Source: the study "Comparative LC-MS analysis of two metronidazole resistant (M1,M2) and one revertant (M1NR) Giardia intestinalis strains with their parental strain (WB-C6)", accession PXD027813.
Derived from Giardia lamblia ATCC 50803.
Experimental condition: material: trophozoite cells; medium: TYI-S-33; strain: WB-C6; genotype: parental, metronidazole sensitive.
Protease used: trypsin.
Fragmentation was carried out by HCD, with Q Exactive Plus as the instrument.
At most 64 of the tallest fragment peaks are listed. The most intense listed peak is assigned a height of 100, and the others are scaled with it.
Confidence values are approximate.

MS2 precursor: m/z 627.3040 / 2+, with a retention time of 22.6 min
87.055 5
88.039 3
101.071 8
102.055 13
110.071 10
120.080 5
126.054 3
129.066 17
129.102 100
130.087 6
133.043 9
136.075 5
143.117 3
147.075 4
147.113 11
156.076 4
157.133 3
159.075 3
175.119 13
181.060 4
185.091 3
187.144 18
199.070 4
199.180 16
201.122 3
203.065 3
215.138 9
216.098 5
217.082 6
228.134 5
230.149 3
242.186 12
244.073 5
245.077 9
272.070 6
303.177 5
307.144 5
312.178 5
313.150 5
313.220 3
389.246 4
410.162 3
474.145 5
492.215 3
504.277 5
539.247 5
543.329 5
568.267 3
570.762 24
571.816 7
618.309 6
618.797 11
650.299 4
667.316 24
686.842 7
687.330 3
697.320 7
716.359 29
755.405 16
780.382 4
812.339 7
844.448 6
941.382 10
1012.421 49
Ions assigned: 175.12 = y1, 568.27 = y4, 697.32 = y5, 812.34 = y6, 941.38 = y7, 1012.42 = y8, 570.76 = y9++, 242.19 = b2, 313.22 = b3, 618.80 = parent-NH3++, 88.04 = imm D, 102.06 = imm E, 136.08 = imm Y
Suggested sequence: LKAEDEETYR
Confidence: 99%
Molecular formula: C53H84N14O21 | Intensity explained: 26% | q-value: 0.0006 | Organism: Giardia intestinalis | Precursor neutral mass: 1252.593 Da | Stretches of unproven order: E7-Y9